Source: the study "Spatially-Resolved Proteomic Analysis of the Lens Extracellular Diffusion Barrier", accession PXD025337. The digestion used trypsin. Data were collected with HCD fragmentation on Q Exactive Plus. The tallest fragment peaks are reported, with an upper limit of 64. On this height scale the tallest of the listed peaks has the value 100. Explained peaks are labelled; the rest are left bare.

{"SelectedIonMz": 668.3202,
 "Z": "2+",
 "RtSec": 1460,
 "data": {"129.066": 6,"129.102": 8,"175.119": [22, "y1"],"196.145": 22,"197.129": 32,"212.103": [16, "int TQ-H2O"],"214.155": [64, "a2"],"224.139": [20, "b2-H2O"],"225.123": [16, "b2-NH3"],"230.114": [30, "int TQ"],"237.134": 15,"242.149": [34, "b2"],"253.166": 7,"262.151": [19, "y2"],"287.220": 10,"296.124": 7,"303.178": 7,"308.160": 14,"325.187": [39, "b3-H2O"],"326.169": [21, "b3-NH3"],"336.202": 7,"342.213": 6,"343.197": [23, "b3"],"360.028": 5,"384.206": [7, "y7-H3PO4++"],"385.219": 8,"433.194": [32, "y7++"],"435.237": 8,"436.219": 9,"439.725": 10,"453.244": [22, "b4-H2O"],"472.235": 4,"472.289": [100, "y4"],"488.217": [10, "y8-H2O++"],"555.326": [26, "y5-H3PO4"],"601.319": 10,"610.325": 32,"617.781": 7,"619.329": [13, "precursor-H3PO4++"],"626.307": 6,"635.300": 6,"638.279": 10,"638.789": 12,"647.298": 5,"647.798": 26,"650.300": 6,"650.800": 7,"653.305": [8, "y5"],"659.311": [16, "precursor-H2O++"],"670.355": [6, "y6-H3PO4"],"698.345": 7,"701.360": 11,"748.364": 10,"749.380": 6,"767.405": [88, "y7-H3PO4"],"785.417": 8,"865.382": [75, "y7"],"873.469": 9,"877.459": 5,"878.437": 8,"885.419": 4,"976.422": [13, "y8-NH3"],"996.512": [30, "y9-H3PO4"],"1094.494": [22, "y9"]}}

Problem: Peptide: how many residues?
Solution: The peptide has 11 residues.

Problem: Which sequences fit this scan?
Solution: QLTQPDT(ph)PISR
Reliability: high

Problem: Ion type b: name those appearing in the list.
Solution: b2 and b3.

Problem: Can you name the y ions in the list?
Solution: y1, y2, y4, y5, y7 and y9.